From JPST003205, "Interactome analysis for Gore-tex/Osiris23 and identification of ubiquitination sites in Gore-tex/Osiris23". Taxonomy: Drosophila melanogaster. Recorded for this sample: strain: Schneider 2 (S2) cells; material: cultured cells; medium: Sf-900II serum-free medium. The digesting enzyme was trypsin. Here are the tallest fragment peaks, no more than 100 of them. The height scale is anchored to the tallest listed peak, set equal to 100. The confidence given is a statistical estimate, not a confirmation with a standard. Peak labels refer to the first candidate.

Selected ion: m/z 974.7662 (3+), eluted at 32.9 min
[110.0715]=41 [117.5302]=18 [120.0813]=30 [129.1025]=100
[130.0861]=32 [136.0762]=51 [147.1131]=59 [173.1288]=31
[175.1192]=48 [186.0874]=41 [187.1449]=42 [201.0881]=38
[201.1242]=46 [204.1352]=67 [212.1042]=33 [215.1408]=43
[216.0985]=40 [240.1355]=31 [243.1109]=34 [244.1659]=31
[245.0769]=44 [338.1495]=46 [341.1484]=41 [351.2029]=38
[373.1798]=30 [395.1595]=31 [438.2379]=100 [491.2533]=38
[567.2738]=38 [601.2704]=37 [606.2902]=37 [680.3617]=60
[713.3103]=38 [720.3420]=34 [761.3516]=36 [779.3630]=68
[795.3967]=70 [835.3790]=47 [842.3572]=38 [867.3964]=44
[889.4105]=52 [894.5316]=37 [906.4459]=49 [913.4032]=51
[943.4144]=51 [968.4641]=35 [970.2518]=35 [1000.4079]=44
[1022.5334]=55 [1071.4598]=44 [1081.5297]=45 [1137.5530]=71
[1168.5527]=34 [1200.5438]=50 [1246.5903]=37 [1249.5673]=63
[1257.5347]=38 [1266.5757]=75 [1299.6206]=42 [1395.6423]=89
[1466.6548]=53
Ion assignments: y1 +K 147.1131, y2 +G 204.1352, y3 +F 351.2029, y4 +S 438.2379, y5 +E 567.2738, y6 +L 680.3617, y7 +D 795.3967, y9 +NL 1022.5334, y10 +D 1137.5530, y11 +E 1266.5757, y12 +E 1395.6423, y13 +A 1466.6548, b6 713.3103, b7 +E 842.3572, b8 +A 913.4032, b9 +S 1000.4079, b10 +A 1071.4598, b12 +EG 1257.5347, y1-H2O 129.1025, y1-NH3 130.0861, y11-NH3 1249.5673, b2-H2O 240.1355, int(GGA) 186.0874, int(EA) 201.0881, int(ED) 245.0769, int(DPQ) 341.1484, immonium F 120.0813
Possible sequences:
  KEDPQDEASAEGGAAAEEDNLDLESFGK (confident)
Formula: C120H184N32O53; Calculated monoisotopic mass: 2921.2686 Da; Precursor error: +2.8 ppm; Backbone bonds with an ion: 18 of 27; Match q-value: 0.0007; Source protein: Eukaryotic translation initiation factor 2 subunit 2 (eIF2beta, P41375); Protein positions: 36-63; Species: Drosophila melanogaster; Precursor neutral mass: 2921.277 Da; Stretches of unproven order: K1-D6, E11-G12, G13-A15, N20-L21